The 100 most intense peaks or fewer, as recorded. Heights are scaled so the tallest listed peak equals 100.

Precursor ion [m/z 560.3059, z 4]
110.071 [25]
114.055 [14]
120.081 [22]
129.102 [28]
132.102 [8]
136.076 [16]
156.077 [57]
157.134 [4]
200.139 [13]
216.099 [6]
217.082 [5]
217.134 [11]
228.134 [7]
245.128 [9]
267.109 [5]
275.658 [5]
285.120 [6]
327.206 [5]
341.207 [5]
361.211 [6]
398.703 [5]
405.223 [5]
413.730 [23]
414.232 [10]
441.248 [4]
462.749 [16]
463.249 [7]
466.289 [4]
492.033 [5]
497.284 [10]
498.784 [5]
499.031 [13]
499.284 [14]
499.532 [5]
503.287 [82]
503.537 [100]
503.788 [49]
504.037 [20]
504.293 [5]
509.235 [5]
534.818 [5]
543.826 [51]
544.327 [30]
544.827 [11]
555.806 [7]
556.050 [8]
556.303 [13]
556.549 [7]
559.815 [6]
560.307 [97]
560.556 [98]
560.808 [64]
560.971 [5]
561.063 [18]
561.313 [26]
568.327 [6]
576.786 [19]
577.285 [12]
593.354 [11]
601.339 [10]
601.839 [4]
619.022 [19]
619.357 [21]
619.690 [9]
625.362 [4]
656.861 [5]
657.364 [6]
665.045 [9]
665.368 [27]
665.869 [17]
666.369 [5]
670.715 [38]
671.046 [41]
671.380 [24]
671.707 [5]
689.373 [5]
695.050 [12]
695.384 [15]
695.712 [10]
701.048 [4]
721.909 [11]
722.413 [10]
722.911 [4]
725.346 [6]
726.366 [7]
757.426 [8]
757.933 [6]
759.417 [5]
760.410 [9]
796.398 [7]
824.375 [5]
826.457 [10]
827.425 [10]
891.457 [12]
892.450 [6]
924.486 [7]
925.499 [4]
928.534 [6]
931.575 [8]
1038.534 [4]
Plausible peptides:
#1 (ac)-ADPRDKALQDYRKKLLEH [firm]
Precursor error: +1.3 ppm; Intensity explained: 69%; Bond coverage: 9 of 17; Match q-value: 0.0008; Protein: 26S proteasome regulatory subunit 10B (PSMC6, P62333); Species: Homo sapiens; Observed mass: 2237.194 Da; Residues the ladder does not order: P3-K6, Y11-L16
Identified fragments: 156.077 (y1), 285.120 (y2), 543.826 (y8++), 601.339 (y9++), 665.368 (y10++), 721.909 (y11++), 757.426 (y12++), 670.715 (y16+++), 503.287 (y16++++), 114.055 (b1), 796.398 (b7), 398.703 (b7++), 576.786 (b10++), 695.050 (b17+++), 267.109 (y2-H2O), 534.818 (y8-H2O++), 656.861 (y10-NH3++), 892.450 (b8-NH3), 555.806 (prec-H2O++++), 556.050 (prec-NH3++++), 560.307 (prec++++), 497.284 (internal PRDK), 110.071 (immonium H), 136.076 (immonium Y), 503.537 (y16++++ isotope), 503.788 (y16++++ 2nd isotope), 504.037 (y16++++ 3rd isotope), 544.327 (y8++ isotope), 544.827 (y8++ 2nd isotope), 556.303 (prec-NH3++++ isotope), 560.556 (prec++++ isotope), 560.808 (prec++++ 2nd isotope), 561.063 (prec++++ 3rd isotope), 577.285 (b10++ isotope), 601.839 (y9++ isotope), 657.364 (y10-NH3++ isotope), 665.869 (y10++ isotope), 666.369 (y10++ 2nd isotope), 671.046 (y16+++ isotope), 671.380 (y16+++ 2nd isotope), 695.384 (b17+++ isotope), 695.712 (b17+++ 2nd isotope), 722.413 (y11++ isotope), 722.911 (y11++ 2nd isotope), 757.933 (y12++ isotope)

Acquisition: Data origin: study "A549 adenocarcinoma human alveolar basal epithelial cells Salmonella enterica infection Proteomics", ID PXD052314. The study covers Escherichia coli and Homo sapiens. Recorded for this sample: strain: A549; material: cells. The peptides were not produced by a protease digestion step. MS2 spectra: HCD, acquired on Orbitrap Exploris 480.